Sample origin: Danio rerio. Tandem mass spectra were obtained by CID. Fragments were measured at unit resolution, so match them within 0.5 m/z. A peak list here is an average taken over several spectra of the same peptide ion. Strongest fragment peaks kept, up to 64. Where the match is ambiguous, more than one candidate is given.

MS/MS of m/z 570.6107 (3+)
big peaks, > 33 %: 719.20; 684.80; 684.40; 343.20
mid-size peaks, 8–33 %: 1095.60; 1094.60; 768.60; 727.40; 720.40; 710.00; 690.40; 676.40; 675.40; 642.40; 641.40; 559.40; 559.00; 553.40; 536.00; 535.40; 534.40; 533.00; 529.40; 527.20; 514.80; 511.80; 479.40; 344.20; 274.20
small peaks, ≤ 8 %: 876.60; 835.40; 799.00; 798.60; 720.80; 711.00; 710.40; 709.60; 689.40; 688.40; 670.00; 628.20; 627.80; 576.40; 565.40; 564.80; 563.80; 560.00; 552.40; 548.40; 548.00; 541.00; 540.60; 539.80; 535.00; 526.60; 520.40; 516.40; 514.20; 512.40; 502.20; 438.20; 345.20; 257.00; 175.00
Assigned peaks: 343.20 = y3 +PAR, 559.40 = y5 +TD, 688.40 = y6 +E, 835.40 = y7 +F, 535.40 = y9^2 +PH, 690.40 = y12^2 +PGR, 719.20 = y13^2 +G, 799.00 = y14^2 +C[Carbamidomethyl], 533.00 = y14^3, 274.20 = b2 +LC[Carbamidomethyl], 641.40 = b6, 438.20 = b8^2 +PH, 511.80 = b9^2 +F, 576.40 = b10^2 +E, 684.40 = b12^2 +TD, 768.60 = b14^2 +PA, 710.00 = y13-18^2, 675.40 = b12-18^2, 564.80 = prec-18^3
Proposed sequence: LC[Carbamidomethyl]GPGRPHFETDPAR
Est. probability: 99%
Modified residues: carbamidomethylation on C2 | Formula: C73H112N24O22S | Theoretical neutral mass: 1708.8104 Da | Share of listed intensity explained: 50% | Bond coverage: 9 of 14